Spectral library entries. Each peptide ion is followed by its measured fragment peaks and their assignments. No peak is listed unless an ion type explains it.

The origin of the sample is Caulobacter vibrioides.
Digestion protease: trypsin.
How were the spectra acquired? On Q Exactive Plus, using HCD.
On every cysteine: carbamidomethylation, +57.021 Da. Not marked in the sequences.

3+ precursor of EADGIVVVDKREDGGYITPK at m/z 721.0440
244.166/999 (y2+)
838.455/785 (y15++)
355.124/421 (b4-H2O+)
788.914/394 (y14++)
632.839/280 (y11++ isotope)
632.336/279 (y11++)
981.020/259 (y18++)
183.077/255 (b2-H2O+)
173.092/249 (a2+)
345.213/210 (y3+)
226.154/207 (y2-H2O+)
923.514/177 (y17++)
298.103/106 (b3-H2O+)
201.087/101 (b2+)
829.446/100 (y15-H2O++)
739.889/99 (y13++ isotope)
373.137/94 (b4+)
739.387/94 (y13++)
468.208/92 (b5-H2O+)
715.364/82 (parent-NH3+++)
568.286/73 (y10++)
689.843/71 (y12++)
171.112/71 (int(GI))
735.399/65 (y7+)
270.180/63 (int(GIV))
286.141/61 (int(DGI))
567.274/60 (b6-H2O+)
316.115/57 (b3+)
Probability correct: 99%